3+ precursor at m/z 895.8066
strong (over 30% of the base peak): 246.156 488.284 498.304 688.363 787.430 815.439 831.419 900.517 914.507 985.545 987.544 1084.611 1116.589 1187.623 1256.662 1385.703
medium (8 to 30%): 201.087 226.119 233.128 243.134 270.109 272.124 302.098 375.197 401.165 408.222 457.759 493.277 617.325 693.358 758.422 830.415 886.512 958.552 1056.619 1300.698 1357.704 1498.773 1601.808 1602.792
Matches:
1. RLVEPYGVAVGDEIAESLVAELEAR (prob. 0.99)
Calculated monoisotopic mass: 2684.4021 Da | Error: -1.5 ppm | Bond coverage: 18 of 24 | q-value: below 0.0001 | Measured neutral mass: 2684.398 Da | Order taken from the database: R1-E4, P5-Y6, G11-D12, A24-R25
Labelled peaks:
201.087,int. AE
243.134,int. EI
246.156,y2
272.124,int. VGD
302.098,int. GDE
375.197,y3
401.165,int. VGDE
408.222,b7^2
457.759,b8^2
488.284,y4
493.277,b9^2
498.304,b4
617.325,y5
688.363,y6
693.358,b13^2
758.422,b6
787.430,y7
815.439,b7
886.512,a8
900.517,y8
914.507,b8
985.545,b9
987.544,y9
1056.619,a10
1084.611,b10
1116.589,y10
1187.623,y11
1256.662,b12
1300.698,y12
1357.704,a13
1385.703,b13
1498.773,b14
1601.808,y15

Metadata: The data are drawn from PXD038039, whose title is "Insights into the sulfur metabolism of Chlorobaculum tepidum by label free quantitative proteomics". The sample was prepared from Chlorobaculum tepidum TLS. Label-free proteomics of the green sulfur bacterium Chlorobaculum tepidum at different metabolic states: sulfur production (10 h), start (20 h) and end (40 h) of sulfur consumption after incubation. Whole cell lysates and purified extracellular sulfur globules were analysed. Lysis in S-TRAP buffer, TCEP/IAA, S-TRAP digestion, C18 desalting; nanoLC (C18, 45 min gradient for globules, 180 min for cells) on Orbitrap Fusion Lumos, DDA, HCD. The sample: material: whole cell lysate; time: 20 hours post incubation. Digested with trypsin. Peptides were fragmented with HCD.